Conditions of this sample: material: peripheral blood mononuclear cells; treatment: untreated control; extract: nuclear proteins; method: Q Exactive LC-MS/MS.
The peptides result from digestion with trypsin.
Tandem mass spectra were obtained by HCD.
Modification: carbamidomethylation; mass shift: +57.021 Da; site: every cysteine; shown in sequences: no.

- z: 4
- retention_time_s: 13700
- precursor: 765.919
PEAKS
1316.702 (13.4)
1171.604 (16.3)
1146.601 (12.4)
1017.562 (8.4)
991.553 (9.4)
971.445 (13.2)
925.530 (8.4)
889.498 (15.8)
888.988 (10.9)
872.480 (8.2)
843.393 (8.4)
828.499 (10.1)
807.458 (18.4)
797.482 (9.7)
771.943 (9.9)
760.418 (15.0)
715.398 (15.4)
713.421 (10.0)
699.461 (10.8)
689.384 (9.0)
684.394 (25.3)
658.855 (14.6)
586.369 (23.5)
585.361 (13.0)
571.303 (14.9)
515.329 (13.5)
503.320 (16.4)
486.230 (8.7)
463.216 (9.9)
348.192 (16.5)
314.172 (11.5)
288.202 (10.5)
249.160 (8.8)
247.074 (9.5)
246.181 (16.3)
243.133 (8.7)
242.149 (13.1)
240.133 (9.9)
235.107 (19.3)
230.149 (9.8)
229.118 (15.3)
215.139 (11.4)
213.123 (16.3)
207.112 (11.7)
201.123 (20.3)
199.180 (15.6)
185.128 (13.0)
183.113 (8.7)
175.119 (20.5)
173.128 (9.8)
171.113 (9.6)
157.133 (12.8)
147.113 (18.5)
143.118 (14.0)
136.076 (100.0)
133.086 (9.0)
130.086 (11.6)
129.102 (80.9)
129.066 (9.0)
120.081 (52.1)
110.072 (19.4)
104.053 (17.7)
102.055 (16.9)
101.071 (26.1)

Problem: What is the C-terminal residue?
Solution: Lysine, K.

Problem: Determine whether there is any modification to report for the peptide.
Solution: Modified: yes (acetylation on the N-terminus).

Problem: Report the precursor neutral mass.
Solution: Computed: 3059.647 Da. Method: (m/z − 1.00728) × 4.

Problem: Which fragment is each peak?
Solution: 147.113 [y1 +K], 246.181 [y2 +V], 503.320 [y4 +KE], 689.384 [y6 +AD], 760.418 [y7 +A], 1017.562 [y9 +EK], 1146.601 [y10 +E], 1316.702 [y12 +GI], 658.855 [y12++], 715.398 [y13++ +L], 771.943 [y14++ +L], 807.458 [y15++ +A], 888.988 [y16++ +Y], 213.123 [b2 +[+42.0106]-AV], 314.172 [b3 +T], 571.303 [b5 +KE], 684.394 [b6 +L], 797.482 [b7 +L], 925.530 [b8 +Q], 1171.604 [b10 +MD], 129.102 [y1-H2O], 130.086 [y1-NH3], 185.128 [a2], 143.118 [internal-LG-CO], 171.113 [internal-LG], 173.128 [internal-VT-CO], 183.113 [internal-VT-H2O], 201.123 [internal-VT], 207.112 [internal-YA-CO], 215.139 [internal-EL-CO], 229.118 [internal-DL], 230.149 [internal-TK], 235.107 [internal-YA], 242.149 [internal-LQ], 243.133 [internal-EL], 247.074 [internal-MD], 348.192 [internal-LYA], 463.216 [internal-DLYA], 101.071 [Imm-Q], 102.055 [Imm-E], 104.053 [Imm-M], 136.076 [Imm-Y]

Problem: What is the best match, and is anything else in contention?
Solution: {"[+42.0106]-AVTKELLQMDLYALLGIEEKAADKEVK": 0.99}

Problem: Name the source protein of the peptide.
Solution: DnaJ homolog subfamily C member 17 (DNAJC17, Q9NVM6), residues 2 to 28.

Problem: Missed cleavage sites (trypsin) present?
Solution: 3 in total, after K4, K20 and K24.

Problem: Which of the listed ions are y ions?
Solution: y1, y2, y4, y6, y7, y9, y10, y12, y13, y14, y15 and y16.

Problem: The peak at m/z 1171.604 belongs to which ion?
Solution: m/z 1171.604 is labelled b10, which refers to the first 10 residues (AVTKELLQMD), charge 1+.